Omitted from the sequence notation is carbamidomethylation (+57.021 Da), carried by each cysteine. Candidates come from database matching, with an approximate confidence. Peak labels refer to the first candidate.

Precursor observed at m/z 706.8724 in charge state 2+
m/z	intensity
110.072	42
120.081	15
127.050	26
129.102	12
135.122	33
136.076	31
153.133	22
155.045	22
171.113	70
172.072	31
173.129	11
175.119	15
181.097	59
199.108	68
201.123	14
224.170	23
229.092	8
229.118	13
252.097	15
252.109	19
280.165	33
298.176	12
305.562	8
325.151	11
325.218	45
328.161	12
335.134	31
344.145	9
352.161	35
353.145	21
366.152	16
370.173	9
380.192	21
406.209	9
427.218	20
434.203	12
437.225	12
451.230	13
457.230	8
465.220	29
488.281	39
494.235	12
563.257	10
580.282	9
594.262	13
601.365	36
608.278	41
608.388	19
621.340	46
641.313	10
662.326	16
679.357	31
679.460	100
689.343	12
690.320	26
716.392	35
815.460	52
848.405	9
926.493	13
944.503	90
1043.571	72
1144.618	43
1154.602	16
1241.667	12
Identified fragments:
135.122 → y1-H2O
136.076 → Y immonium
153.133 → y1
155.045 → b2-NH3
171.113 → internal PT-CO
172.072 → b2
173.129 → internal TV-CO
181.097 → internal PT-H2O
199.108 → internal PT
201.123 → internal TV
224.170 → y2
229.118 → internal VE
252.097 → b3-NH3
280.165 → internal PTV-H2O
298.176 → internal PTV
325.218 → y3
344.145 → internal EVD
352.161 → b4-H2O
353.145 → b4-NH3
370.173 → b4
427.218 → internal PTVE
451.230 → b5-H2O
457.230 → internal EVDL
488.281 → y4
601.365 → y5
621.340 → y11++
641.313 → internal PTVEVD
716.392 → y6
815.460 → y7
926.493 → y8-H2O
944.503 → y8
1043.571 → y9
1144.618 → y10
1241.667 → y11
Best match: GNPTVEVDLYTAK(+6.02)
How sure: firm
Molecular formula: C56[13C]6H99N15O22 | Monoisotopic mass: 1411.7290 Da | Precursor mass error: +0.9 ppm | Share of listed intensity explained: 63%

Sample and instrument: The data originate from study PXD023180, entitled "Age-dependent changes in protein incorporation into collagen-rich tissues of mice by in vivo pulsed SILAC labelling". The specimen is from Mus musculus. Recorded for this sample: treatment: pulsed SILAC heavy lysine diet. Digest: trypsin. The data were collected using HCD fragmentation.